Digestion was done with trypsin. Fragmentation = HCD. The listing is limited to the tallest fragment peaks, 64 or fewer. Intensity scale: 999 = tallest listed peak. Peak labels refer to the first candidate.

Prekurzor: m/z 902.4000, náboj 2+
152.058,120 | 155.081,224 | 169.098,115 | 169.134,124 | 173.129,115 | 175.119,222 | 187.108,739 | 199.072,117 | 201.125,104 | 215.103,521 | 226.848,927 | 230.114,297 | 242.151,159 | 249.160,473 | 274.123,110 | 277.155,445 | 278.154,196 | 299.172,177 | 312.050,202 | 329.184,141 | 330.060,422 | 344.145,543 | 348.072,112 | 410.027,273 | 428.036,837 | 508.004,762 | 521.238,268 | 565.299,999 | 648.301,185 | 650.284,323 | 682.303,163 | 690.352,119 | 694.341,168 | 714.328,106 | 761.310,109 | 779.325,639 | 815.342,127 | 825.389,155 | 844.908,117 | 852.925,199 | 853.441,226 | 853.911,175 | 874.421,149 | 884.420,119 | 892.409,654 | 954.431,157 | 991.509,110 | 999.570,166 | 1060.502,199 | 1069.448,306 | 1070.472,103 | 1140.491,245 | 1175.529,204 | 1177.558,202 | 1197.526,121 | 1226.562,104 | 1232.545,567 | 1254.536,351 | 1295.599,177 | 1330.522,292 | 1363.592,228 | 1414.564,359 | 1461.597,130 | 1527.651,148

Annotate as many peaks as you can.
249.160 -> a2; 277.155 -> b2; 565.299 -> y5; 694.341 -> y6; 825.389 -> y7; 954.431 -> y8; 1069.448 -> y9; 1140.491 -> y10; 1254.536 -> y11; 1414.564 -> y12; 1527.651 -> y13

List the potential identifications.
YLLC[Carbamidomethyl]NADEMEPGTYK
Confidence: near certain
Other contenders: none close

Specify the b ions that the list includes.
b2.